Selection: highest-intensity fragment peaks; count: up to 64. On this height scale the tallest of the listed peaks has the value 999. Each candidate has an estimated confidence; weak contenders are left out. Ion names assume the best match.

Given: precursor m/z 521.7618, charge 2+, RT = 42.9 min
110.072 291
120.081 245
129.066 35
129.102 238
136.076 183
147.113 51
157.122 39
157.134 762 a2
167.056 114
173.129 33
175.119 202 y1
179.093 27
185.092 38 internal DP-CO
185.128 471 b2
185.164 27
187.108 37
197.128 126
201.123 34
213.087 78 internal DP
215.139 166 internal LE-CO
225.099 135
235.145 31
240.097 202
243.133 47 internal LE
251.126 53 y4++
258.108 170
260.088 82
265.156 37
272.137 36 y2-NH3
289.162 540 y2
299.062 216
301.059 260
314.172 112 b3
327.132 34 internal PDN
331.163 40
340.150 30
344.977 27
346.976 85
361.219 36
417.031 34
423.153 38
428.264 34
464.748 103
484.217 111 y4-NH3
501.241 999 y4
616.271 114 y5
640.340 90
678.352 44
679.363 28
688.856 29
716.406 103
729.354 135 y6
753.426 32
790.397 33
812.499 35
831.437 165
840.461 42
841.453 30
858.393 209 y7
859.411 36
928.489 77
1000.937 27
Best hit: ALEIDPDNR (prob. 0.99)
Molecular formula: C43H71N13O17
Monoisotopic mass: 1041.5091 Da
Explained intensity: 52%
Bond coverage: 6 of 8
Order not shown by the fragments: A1-L2, P6-D7

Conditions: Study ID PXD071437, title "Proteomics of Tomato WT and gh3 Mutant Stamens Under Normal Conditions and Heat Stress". The sample analysed here came from Solanum lycopersicum. Stamens ground, lysed in SDT buffer, FASP tryptic digestion, nano-UPLC coupled to Q Exactive Plus orbitrap mass spectrometer. Enzyme used for proteolysis: trypsin.